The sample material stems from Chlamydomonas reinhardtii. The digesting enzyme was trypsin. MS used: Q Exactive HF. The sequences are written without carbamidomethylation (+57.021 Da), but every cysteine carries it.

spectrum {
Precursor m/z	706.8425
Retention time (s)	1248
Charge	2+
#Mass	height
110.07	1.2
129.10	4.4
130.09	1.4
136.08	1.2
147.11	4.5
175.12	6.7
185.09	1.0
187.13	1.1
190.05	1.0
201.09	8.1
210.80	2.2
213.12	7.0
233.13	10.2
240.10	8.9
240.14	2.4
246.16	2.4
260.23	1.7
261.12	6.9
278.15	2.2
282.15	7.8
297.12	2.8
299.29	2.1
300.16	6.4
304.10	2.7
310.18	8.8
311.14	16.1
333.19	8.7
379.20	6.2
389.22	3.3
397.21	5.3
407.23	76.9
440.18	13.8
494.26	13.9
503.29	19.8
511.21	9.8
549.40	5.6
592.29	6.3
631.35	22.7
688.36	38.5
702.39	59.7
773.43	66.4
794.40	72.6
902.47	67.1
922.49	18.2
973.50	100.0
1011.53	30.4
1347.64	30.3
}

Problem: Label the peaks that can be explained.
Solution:
mz,ion
175.12,y1
201.09,int(AE)
240.10,b2
246.16,y2
311.14,b3
333.19,y3
440.18,b4
503.29,y5
511.21,b5
631.35,y6
702.39,y7
773.43,y8
902.47,y9
973.50,y10

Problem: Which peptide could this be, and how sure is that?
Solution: [Gln->pyro-Glu]-QQAEAEAAQGLSAR
Confidence in the match: 0.99